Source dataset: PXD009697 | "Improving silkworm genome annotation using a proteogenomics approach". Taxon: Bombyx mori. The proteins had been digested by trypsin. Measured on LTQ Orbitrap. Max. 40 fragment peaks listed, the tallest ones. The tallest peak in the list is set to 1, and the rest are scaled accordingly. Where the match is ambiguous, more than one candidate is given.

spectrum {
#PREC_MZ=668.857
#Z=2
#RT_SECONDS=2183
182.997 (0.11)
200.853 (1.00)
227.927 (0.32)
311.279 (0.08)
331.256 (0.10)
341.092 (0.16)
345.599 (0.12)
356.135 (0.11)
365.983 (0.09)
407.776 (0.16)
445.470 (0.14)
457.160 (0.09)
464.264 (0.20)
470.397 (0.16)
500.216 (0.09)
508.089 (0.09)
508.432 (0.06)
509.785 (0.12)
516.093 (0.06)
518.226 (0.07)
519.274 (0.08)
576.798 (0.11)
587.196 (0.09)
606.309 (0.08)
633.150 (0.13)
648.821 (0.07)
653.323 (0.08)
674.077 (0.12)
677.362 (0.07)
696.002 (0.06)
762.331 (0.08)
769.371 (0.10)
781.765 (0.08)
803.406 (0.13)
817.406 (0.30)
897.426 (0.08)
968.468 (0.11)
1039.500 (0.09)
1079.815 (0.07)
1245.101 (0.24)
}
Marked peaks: 519.274 y5, 606.309 y6 +S, 769.371 y7 +Y, 897.426 y8 +Q, 968.468 y9 +A, 1039.500 y10 +A, 576.798 y11++ +I
Possible identities:
- ALIAAQYSGTDVK (confidence 0.90)
Formula: C59H97N15O20; Monoisotopic mass: 1335.7034 Da; Intensity explained: 12%; Neutral mass: 1335.699 Da; Order not fixed by the main ion series: A1-L2, G9-K13